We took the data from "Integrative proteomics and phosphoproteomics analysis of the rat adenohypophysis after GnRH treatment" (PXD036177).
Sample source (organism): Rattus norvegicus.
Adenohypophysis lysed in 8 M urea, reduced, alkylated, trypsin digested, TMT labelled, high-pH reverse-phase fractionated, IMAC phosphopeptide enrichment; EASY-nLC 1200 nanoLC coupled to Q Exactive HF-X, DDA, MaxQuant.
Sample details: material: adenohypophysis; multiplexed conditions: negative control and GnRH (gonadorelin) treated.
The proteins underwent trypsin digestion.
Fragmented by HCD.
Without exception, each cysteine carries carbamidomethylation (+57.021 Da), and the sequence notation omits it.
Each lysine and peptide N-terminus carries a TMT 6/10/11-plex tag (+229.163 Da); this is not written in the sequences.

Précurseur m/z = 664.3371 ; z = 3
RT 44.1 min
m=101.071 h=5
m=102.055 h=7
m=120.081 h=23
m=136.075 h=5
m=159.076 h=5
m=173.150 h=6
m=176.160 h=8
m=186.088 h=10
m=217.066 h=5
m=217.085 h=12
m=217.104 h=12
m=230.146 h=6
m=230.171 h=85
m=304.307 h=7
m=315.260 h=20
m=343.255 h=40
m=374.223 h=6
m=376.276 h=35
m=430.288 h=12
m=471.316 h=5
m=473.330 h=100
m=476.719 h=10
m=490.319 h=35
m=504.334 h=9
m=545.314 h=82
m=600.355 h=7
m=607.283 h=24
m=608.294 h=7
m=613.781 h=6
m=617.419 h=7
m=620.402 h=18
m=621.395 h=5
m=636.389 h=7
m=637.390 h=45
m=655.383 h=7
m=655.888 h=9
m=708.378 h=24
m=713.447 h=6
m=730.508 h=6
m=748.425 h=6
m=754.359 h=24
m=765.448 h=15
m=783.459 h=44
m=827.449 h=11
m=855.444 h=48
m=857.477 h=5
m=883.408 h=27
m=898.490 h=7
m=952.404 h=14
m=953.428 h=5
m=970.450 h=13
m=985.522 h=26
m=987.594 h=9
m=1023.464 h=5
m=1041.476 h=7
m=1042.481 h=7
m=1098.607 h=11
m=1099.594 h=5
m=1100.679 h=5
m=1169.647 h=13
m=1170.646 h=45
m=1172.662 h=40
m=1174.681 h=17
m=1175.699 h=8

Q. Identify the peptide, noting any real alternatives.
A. DFDFESANAQFNK
Probability: 99%

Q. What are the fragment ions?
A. 101.071 immonium Q; 102.055 immonium E; 120.081 immonium F; 230.171 tag ion; 376.276 y1; 490.319 y2; 637.390 y3; 748.425 y4-17; 754.359 b4; 765.448 y4; 883.408 b5; 970.450 b6; 1023.464 b7-18; 1041.476 b7; 1042.481 b7 isotope

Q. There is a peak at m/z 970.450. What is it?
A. The peak at m/z 970.450 is b6: the first 6 residues (DFDFES), charge 1+.

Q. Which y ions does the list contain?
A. y1, y2, y3 and y4.

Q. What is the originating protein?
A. LSM14A mRNA processing body assembly factor (Lsm14a, A0A0G2JUK2), residues 295 to 307; number of other genes with the same peptide: 1.

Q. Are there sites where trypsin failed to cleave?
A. Zero.